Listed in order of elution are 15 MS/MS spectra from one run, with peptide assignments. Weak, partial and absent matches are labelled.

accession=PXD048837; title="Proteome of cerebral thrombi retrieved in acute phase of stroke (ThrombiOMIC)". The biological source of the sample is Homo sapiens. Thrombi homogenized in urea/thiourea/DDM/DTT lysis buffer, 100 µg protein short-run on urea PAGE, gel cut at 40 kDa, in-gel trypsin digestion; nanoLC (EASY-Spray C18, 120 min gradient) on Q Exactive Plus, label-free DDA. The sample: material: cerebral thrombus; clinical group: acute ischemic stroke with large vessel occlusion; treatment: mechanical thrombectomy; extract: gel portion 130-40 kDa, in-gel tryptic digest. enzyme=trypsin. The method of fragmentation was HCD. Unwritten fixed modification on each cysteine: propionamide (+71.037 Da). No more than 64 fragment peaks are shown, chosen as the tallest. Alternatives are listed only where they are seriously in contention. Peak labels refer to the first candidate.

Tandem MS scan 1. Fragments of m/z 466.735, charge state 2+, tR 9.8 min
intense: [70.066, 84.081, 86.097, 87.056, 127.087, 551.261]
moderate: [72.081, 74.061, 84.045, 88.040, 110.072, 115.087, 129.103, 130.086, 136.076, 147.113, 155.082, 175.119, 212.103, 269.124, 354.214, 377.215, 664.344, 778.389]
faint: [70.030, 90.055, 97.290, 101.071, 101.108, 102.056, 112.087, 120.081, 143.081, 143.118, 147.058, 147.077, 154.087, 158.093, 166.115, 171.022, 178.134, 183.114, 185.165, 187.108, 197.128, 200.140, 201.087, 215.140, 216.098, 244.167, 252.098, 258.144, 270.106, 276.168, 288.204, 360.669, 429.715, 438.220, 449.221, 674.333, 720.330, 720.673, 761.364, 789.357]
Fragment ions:
* 175.119 = y1
* 276.168 = y2
* 377.215 = y3
* 551.261 = y4
* 664.344 = y5
* 778.389 = y6
* 438.220 = y7++
* 155.082 = b2
* 269.124 = b3
* 158.093 = y1-NH3
* 761.364 = y6-NH3
* 429.715 = y7-NH3++
* 252.098 = b3-NH3
* 127.087 = a2
* 212.103 = internal PN
* 70.066 = imm(P)
* 74.061 = imm(T)
* 86.097 = imm(L/I)
* 87.056 = imm(N)
* 112.087 = imm(R-NH3)
Likeliest peptide: GPNICTTR, secure
PTMs: only the fixed ones | Formula: C37H65N13O13S | Calculated monoisotopic mass: 931.4546 Da | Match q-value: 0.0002

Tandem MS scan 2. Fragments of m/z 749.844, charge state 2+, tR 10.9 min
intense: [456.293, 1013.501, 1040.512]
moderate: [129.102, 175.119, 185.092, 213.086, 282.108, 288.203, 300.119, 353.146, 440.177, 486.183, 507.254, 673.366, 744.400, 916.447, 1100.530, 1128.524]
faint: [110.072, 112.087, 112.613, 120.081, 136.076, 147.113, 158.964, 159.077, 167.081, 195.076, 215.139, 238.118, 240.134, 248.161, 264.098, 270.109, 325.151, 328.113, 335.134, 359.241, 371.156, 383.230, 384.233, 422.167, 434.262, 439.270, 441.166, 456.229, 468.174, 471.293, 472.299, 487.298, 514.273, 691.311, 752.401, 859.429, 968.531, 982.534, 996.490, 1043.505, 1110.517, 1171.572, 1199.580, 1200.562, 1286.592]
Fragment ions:
* 175.119 = y1
* 288.203 = y2
* 359.241 = y3
* 487.298 = y4
* 673.366 = y6
* 744.400 = y7
* 859.429 = y8
* 916.447 = y9
* 1013.501 = y10
* 507.254 = y10++
* 1128.524 = y11
* 1286.592 = y13
* 213.086 = b2
* 300.119 = b3
* 371.156 = b4
* 486.183 = b5
* 1110.517 = y11-H2O
* 195.076 = b2-H2O
* 282.108 = b3-H2O
* 353.146 = b4-H2O
* 468.174 = b5-H2O
* 185.092 = a2
* 159.077 = internal SA
* 270.109 = internal S[Formyl]PG
* 112.087 = imm(R-NH3)
Likeliest peptide: DPSAS[Formyl]PGDAGEQAIR, probable
PTMs: formylation on S5 | Formula: C60H95N19O26 | Calculated monoisotopic mass: 1497.6696 Da | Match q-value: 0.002

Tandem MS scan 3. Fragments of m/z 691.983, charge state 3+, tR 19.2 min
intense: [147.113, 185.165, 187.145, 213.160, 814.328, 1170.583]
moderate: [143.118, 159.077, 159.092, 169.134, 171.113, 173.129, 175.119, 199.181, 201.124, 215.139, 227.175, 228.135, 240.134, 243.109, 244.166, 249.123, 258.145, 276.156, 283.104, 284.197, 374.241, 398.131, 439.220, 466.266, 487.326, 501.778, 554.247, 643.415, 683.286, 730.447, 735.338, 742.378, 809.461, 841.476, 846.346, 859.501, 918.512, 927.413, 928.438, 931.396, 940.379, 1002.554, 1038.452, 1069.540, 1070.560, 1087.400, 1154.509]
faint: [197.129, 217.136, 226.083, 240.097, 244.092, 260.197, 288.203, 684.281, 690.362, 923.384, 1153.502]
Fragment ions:
* 147.113 = y1
* 276.156 = y2
* 439.220 = y3
* 554.247 = y4
* 683.286 = y5
* 814.328 = y6
* 927.413 = y7
* 846.346 = y13++
* 931.396 = y15++
* 213.160 = b2
* 284.197 = b3
* 258.145 = y2-H2O
* 1038.452 = y8-NH3
* 185.165 = a2
Likeliest peptide: VLAVNQENEQLMEDYEK, carrying a sodium ion in place of a proton (+21.982 Da) at an undetermined site, probable

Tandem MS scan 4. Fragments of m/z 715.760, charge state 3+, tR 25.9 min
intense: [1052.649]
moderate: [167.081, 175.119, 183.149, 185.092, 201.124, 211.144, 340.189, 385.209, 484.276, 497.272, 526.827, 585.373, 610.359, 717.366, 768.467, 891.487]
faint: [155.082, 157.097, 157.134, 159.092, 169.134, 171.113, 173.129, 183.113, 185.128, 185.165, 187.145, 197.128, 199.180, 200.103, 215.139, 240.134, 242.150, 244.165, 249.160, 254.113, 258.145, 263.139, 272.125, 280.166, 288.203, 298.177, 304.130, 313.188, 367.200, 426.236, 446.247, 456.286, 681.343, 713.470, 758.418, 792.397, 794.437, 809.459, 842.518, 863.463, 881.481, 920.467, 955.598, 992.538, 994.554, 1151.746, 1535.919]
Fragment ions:
* 175.119 = y1
* 288.203 = y2
* 585.373 = y5
* 713.470 = y6
* 842.518 = y7
* 955.598 = y8
* 1052.649 = y9
* 526.827 = y9++
* 1535.919 = y14
* 768.467 = y14++
* 185.092 = b2
* 298.177 = b3
* 426.236 = b4
* 497.272 = b5
* 610.359 = b6
* 794.437 = b8
* 881.481 = b9
* 994.554 = b10
* 167.081 = b2-H2O
* 280.166 = b3-H2O
* 863.463 = b9-H2O
* 157.097 = a2
* 157.134 = internal AL-CO
* 169.134 = internal VP-CO
* 173.129 = internal SL-CO
* 183.113 = internal SL-H2O
* 183.149 = internal LP-CO
* 185.128 = internal AL
* 187.145 = internal TL-CO
* 197.128 = internal VP
* 200.103 = internal QA
* 201.124 = internal SL
* 211.144 = internal LP
* 215.139 = internal TL
* 240.134 = internal EK-H2O
* 242.150 = internal LQ
* 254.113 = internal PSS-H2O
* 258.145 = internal EK
* 272.125 = internal PSS
* 313.188 = internal LQA
* 340.189 = internal PLE
* 385.209 = internal LPSS
* 484.276 = internal PSSLV
Likeliest peptide: PSLQALPSSLVPLEKPVTLR, secure
PTMs: none | Formula: C98H169N25O28 | Calculated monoisotopic mass: 2144.2569 Da | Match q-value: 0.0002

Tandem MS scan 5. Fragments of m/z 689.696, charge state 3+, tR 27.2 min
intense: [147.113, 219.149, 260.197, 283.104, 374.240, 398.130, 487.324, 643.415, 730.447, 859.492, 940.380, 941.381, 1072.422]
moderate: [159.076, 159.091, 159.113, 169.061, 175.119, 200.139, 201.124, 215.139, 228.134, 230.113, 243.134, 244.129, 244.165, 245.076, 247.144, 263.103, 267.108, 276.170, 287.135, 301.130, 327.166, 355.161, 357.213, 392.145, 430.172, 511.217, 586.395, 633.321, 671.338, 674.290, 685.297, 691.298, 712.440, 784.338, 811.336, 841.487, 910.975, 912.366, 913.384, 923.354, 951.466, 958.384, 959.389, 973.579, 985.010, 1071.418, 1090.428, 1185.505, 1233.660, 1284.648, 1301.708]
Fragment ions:
* 147.113 = y1
* 260.197 = y2
* 487.324 = y4
* 244.165 = y4++
* 712.440 = y6
* 1301.708 = y11
* 910.975 = y15++
* 247.144 = b2
* 219.149 = a2
Likeliest peptide: VFDEFKPLVEEPQNLIK, carrying a sodium ion in place of a proton (+21.982 Da) at an undetermined site, uncertain

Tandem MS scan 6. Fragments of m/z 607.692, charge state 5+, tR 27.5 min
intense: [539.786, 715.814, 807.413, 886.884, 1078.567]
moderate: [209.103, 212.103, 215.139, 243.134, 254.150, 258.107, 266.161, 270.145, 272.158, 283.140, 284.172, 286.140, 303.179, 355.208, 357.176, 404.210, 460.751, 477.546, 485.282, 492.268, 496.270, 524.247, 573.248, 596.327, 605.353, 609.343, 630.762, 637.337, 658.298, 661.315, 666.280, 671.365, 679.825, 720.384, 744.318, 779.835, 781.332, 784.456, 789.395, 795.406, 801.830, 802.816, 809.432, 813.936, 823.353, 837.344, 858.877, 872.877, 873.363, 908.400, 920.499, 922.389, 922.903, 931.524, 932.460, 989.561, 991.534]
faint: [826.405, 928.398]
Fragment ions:
* 284.172 = y2
* 355.208 = y3
* 492.268 = y4
* 605.353 = y5
* 303.179 = y5++
* 720.384 = y6
* 807.413 = y7
* 404.210 = y7++
* 920.499 = y8
* 460.751 = y8++
* 991.534 = y9
* 496.270 = y9++
* 1078.567 = y10
* 539.786 = y10++
* 596.327 = y11++
* 286.140 = b3
* 357.176 = b4
* 715.814 = b14++
* 781.332 = b15++
* 886.884 = b17++
* 266.161 = y2-H2O
* 789.395 = y7-H2O
* 928.398 = y17-NH3++
* 209.103 = internal AH
* 212.103 = internal PN
* 215.139 = internal LT
* 258.107 = internal ADA
* 283.140 = internal PNA
Likeliest peptide: VADALTNAVAHVDDMPNALSALSDLHAHK + a calcium ion in place of two protons (+37.947 Da) (site open), probable

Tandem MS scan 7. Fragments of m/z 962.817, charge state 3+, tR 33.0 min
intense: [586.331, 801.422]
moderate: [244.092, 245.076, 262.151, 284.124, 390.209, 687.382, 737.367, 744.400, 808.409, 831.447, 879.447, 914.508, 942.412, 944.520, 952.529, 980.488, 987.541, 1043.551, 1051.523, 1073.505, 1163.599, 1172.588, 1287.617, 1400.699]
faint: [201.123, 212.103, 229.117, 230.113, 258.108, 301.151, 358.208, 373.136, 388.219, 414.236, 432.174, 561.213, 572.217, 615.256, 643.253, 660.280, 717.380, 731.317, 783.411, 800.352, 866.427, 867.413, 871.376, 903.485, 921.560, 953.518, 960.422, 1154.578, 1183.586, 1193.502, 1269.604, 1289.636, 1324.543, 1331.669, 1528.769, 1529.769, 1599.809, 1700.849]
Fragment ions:
* 262.151 = y2
* 390.209 = y3
* 586.331 = y5
* 687.382 = y6
* 744.400 = y7
* 801.422 = y8
* 914.508 = y9
* 1043.551 = y10
* 1172.588 = y11
* 1287.617 = y12
* 1400.699 = y13
* 1528.769 = y14
* 1700.849 = y16
* 1163.599 = y23++
* 432.174 = b4
* 561.213 = b5
* 660.280 = b6
* 731.317 = b7
* 960.422 = b10
* 1073.505 = b11
* 1599.809 = b16
* 783.411 = y8-H2O
* 1154.578 = y11-H2O
* 1269.604 = y12-H2O
* 643.253 = b6-NH3
* 871.376 = b9-H2O
* 942.412 = b10-H2O
* 201.123 = internal EV-CO
* 212.103 = internal TQ-H2O
* 229.117 = internal EV
* 230.113 = internal TQ
* 244.092 = internal QD
* 245.076 = internal DE
* 301.151 = internal TAQ
* 373.136 = internal QDE
* 414.236 = internal LTAQ
* 1529.769 = y14 isotope
Likeliest peptide: STQDEVAASAILTAQLDEELGGTPVQSR, secure
PTMs: none | Formula: C120H200N34O48 | Calculated monoisotopic mass: 2885.4254 Da | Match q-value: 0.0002

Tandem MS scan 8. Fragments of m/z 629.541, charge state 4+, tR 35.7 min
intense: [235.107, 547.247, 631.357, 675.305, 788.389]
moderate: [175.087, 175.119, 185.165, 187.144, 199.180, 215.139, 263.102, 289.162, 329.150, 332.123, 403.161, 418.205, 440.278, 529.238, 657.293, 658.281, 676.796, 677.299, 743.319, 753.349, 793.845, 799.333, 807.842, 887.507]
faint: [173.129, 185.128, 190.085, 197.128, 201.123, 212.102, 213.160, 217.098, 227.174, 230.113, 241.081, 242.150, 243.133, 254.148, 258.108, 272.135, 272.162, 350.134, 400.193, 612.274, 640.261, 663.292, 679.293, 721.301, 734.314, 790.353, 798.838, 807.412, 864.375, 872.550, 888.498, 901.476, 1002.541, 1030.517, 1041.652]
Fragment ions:
* 175.119 = y1
* 289.162 = y2
* 418.205 = y3
* 547.247 = y4
* 675.305 = y5
* 788.389 = y6
* 901.476 = y7
* 1030.517 = y8
* 263.102 = b2
* 350.134 = b3
* 663.292 = b6
* 272.135 = y2-NH3
* 400.193 = y3-H2O
* 529.238 = y4-H2O
* 657.293 = y5-H2O
* 658.281 = y5-NH3
* 329.150 = y5-H2O++
* 332.123 = b3-H2O
* 403.161 = b4-H2O
* 235.107 = a2
* 185.128 = internal AL
* 199.180 = internal LL-CO
* 212.102 = internal TQ-H2O
* 215.139 = internal LE-CO
* 227.174 = internal LL
* 230.113 = internal TQ
* 242.150 = internal QL
* 243.133 = internal LE
* 254.148 = internal SAL-H2O
* 258.108 = internal QE
* 272.162 = internal SAL
Likeliest peptide: DFSALESQLQDTQELLQEENR plus a sodium ion in place of a proton (+21.982 Da), site not determined, probable

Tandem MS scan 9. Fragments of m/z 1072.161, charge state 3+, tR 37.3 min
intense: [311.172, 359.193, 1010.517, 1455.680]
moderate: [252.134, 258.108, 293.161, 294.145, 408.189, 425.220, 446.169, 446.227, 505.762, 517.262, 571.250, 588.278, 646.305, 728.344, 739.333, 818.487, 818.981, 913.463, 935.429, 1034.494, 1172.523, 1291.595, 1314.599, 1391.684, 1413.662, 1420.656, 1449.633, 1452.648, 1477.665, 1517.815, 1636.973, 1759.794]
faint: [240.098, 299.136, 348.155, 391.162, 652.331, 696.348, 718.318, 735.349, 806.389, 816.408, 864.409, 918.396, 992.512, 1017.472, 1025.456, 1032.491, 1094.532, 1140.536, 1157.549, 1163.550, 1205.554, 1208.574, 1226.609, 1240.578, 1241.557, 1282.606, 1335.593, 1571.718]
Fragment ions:
* 359.193 = y3
* 446.227 = y4
* 517.262 = y5
* 646.305 = y6
* 816.408 = y8
* 913.463 = y9
* 1010.517 = y10
* 505.762 = y10++
* 1157.549 = y11
* 1455.680 = y14
* 728.344 = y14++
* 1140.536 = y21++
* 1240.578 = y23++
* 1452.648 = y26++
* 311.172 = b3
* 588.278 = b5
* 735.349 = b6
* 806.389 = b7
* 935.429 = b8
* 1034.494 = b9
* 1291.595 = b11
* 1759.794 = b15
* 992.512 = y10-H2O
* 1391.684 = y14-CH4SO
* 696.348 = y14-CH4SO++
* 1208.574 = y23-CH4SO++
* 1420.656 = y26-CH4SO++
* 293.161 = b3-H2O
* 294.145 = b3-NH3
* 408.189 = b4-NH3
* 571.250 = b5-NH3
* 718.318 = b6-NH3
* 918.396 = b8-NH3
* 1017.472 = b9-NH3
* 240.098 = internal EQ-H2O
* 252.134 = internal PPG
* 258.108 = internal EQ
* 299.136 = internal PSN
* 348.155 = internal FAE
* 446.169 = internal PSNM[Oxidation]
Likeliest peptide: NPVNYFAEVEQIAFDPSNM[Oxidation]PPGIEASPDK and a sodium ion in place of a proton (+21.982 Da), position not fixed by the fragments, probable

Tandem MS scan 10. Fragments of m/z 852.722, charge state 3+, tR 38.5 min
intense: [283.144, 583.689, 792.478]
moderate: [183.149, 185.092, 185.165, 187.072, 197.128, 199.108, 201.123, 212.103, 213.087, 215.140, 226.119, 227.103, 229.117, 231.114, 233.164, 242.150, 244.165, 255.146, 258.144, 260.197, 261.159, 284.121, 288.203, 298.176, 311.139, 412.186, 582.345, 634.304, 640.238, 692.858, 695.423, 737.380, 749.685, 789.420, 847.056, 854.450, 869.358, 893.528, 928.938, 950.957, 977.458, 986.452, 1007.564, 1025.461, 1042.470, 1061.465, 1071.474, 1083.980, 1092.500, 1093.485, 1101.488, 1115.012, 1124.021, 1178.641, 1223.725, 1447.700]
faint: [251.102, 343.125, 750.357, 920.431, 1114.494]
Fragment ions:
* 288.203 = y2
* 582.345 = y4
* 695.423 = y5
* 792.478 = y6
* 893.528 = y7
* 1007.564 = y8
* 1178.641 = y10
* 950.957 = y16++
* 311.139 = b2
* 412.186 = b3
* 1114.494 = y19-H2O++
* 1115.012 = y19-NH3++
* 283.144 = a2
* 847.056 = precursor-NH3+++
Likeliest peptide: FYTEDGNWDLVGNNTPIFFIR + a calcium ion in place of two protons (+37.947 Da) (site open), probable

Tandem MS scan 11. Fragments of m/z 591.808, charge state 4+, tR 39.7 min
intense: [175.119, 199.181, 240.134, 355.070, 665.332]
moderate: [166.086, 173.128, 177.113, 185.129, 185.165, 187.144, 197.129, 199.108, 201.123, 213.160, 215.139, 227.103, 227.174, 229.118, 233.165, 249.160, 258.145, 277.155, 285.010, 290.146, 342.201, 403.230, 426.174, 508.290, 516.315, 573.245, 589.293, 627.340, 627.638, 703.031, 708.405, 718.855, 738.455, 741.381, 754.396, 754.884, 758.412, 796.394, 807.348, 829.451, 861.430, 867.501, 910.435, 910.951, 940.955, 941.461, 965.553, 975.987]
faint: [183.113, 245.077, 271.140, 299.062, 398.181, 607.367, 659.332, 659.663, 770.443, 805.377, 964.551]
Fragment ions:
* 175.119 = y1
* 290.146 = y2
* 403.230 = y3
* 516.315 = y4
* 758.412 = y6
* 829.451 = y7
* 940.955 = y17++
* 258.145 = b3
* 627.340 = y5-NH3
* 240.134 = b3-H2O
* 342.201 = internal LLD
* 941.461 = y17++ isotope
Likeliest peptide: GTVLLDLQETSLAGVANQLLDR + a calcium ion in place of two protons (+37.947 Da) (site open), uncertain

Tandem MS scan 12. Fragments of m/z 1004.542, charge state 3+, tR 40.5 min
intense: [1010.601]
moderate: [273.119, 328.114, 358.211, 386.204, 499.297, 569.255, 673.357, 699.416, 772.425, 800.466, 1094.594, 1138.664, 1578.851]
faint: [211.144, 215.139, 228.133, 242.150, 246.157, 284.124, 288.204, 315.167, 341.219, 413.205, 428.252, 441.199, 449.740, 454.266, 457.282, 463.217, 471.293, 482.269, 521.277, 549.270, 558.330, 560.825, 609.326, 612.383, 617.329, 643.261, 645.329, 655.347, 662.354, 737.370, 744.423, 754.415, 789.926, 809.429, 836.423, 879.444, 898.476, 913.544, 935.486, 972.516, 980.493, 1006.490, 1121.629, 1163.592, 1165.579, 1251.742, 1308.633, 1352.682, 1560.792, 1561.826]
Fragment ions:
* 246.157 = y2
* 612.383 = y6
* 699.416 = y7
* 800.466 = y8
* 913.544 = y9
* 457.282 = y9++
* 1010.601 = y10
* 1138.664 = y11
* 1251.742 = y12
* 1578.851 = y15
* 789.926 = y15++
* 273.119 = b3
* 386.204 = b4
* 662.354 = b6
* 1121.629 = y11-NH3
* 560.825 = y11-H2O++
* 1561.826 = y15-NH3
* 482.269 = b5-NH3
* 645.329 = b6-NH3
* 358.211 = a4
* 211.144 = internal PI
* 215.139 = internal IT
* 228.133 = internal NL
* 242.150 = internal IQ
* 315.167 = internal SNL
* 328.114 = internal PDD
* 341.219 = internal NLI
* 413.205 = internal TDVP
* 428.252 = internal SNLI
* 441.199 = internal PDDI
* 463.217 = internal FVTD
* 521.277 = internal YPIF
* 558.330 = internal PIFVT
* 569.255 = internal PDDIQ
* 673.357 = internal PIFVTD
Likeliest peptide: ASNLIYPIFVTDVPDDIQPITSLPGVAR, probable
PTMs: none | Formula: C138H219N33O42 | Calculated monoisotopic mass: 3010.6015 Da | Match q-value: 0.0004

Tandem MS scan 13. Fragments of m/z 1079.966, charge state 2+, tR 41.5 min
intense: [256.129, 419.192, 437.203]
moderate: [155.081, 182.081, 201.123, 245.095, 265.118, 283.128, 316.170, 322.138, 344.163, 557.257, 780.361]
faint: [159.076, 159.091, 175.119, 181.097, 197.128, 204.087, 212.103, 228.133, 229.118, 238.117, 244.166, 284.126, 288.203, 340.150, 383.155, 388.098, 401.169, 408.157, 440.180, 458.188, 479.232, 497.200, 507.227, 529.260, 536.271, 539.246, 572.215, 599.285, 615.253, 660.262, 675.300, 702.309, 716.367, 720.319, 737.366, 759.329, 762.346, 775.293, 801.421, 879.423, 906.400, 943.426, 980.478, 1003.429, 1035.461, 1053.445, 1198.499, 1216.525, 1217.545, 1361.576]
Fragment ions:
* 182.081 = y1
* 283.128 = y2
* 340.150 = y3
* 437.203 = y4
* 536.271 = y5
* 780.361 = y7
* 943.426 = y8
* 229.118 = b2
* 401.169 = b4
* 458.188 = b5
* 557.257 = b6
* 720.319 = b7
* 1053.445 = b10
* 1216.525 = b11
* 265.118 = y2-H2O
* 322.138 = y3-H2O
* 419.192 = y4-H2O
* 762.346 = y7-H2O
* 879.423 = y8-CH4SO
* 383.155 = b4-H2O
* 440.180 = b5-H2O
* 539.246 = b6-H2O
* 702.309 = b7-H2O
* 759.329 = b8-H2O
* 906.400 = b9-H2O
* 1198.499 = b11-H2O
* 1361.576 = b12-H2O
* 201.123 = a2
* 529.260 = a6
* 155.081 = internal PG
* 159.076 = internal GT
* 197.128 = internal VP
* 238.117 = internal PGT-H2O
* 245.095 = internal PM[Oxidation]
* 256.129 = internal PGT
* 344.163 = internal PM[Oxidation]V
* 408.157 = internal YPM[Oxidation]
* 497.200 = internal YGFE
* 507.227 = internal YPM[Oxidation]V
* 599.285 = internal PM[Oxidation]VPGT
Likeliest peptide: DLGDGVYGFEYYPM[Oxidation]VPGTY, secure
PTMs: oxidation on M14 | Formula: C101H135N19O32S | Calculated monoisotopic mass: 2157.9241 Da | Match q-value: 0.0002

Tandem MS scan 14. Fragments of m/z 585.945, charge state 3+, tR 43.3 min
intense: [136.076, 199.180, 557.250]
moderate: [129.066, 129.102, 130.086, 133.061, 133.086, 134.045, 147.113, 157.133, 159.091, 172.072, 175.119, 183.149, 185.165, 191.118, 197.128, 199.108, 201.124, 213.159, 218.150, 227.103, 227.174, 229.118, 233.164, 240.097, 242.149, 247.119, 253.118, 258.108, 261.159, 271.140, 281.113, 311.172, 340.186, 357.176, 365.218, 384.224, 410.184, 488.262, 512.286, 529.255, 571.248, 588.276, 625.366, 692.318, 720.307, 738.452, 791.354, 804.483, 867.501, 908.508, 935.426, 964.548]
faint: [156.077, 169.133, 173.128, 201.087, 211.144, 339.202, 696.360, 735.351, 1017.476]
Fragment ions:
* 134.045 = y1
* 281.113 = y2
* 311.172 = b3
* 588.276 = b5
* 735.351 = b6
* 935.426 = b8
* 571.248 = b5-NH3
* 1017.476 = b9-NH3
* 357.176 = internal VEQ
* 136.076 = imm(Y)
Likeliest peptide: NPVNYFAEVEQIAFD, uncertain; alternatively NPVNYFAEVEQLAFD, uncertain

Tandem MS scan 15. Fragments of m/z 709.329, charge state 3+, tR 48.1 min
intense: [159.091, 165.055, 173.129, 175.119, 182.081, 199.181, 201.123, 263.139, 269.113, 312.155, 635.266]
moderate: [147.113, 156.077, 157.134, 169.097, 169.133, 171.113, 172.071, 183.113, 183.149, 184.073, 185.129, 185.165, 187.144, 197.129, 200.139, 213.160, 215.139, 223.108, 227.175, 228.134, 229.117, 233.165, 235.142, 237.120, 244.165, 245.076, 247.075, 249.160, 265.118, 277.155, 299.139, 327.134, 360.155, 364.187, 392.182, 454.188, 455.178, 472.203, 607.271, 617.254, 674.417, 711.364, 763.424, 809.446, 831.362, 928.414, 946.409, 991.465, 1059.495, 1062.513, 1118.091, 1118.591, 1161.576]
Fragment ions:
* 182.081 = y1
* 269.113 = y2
* 228.134 = b2
* 472.203 = b4
* 635.266 = b5
* 946.409 = b8
* 1059.495 = b9
* 364.187 = y3-H2O
* 454.188 = b4-H2O
* 455.178 = b4-NH3
* 617.254 = b5-H2O
* 200.139 = a2
* 607.271 = a5
* 312.155 = internal PVD
* 360.155 = internal LMD
* 392.182 = internal DIY
Likeliest peptide: QVEDYPVDIYYLMDLSY, probable
PTMs: none | Formula: C99H140N18O32S | Calculated monoisotopic mass: 2124.9602 Da | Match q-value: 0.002